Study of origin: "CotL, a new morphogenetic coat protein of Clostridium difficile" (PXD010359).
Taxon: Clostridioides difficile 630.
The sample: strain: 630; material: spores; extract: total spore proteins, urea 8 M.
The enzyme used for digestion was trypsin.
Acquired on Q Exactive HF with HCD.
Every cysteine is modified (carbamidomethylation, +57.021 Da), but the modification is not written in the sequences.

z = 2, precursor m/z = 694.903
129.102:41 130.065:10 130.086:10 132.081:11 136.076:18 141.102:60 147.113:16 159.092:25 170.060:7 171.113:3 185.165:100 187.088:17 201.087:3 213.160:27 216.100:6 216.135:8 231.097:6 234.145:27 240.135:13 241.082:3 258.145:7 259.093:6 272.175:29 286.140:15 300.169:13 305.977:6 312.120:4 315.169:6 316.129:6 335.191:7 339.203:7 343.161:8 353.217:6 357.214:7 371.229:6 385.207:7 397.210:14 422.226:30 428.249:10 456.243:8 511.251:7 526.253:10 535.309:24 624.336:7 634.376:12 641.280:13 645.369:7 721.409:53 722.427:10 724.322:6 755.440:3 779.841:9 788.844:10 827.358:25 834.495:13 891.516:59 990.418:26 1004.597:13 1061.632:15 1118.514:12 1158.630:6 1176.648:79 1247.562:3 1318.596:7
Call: VLN[Deamidated]GLGISVISTSK, very high
Modified residues: deamidation on N3
Formula: C61H109N15O21
Explained intensity: 58%
Bonds covered: 12 of 13
Organism: Clostridioides difficile
Stretches of unproven order: N3-G4
What each peak is:
129.102 → y_1-H2O
130.086 → y_1-NH3
147.113 → y_1
171.113 → internal-GL
185.165 → a_2
213.160 → b_2
216.135 → y_2-H2O
234.145 → y_2
240.135 → internal-GIS-H2O
258.145 → internal-GIS
286.140 → internal-LN[Deamidated]G
335.191 → y_3
343.161 → internal-N[Deamidated]GLG
357.214 → a_4
371.229 → internal-LGIS
385.207 → b_4
422.226 → y_4
535.309 → y_5
634.376 → y_6
645.369 → y_13++
721.409 → y_7
834.495 → y_8
891.516 → y_9
1004.597 → y_10
1158.630 → y_12-H2O
1176.648 → y_12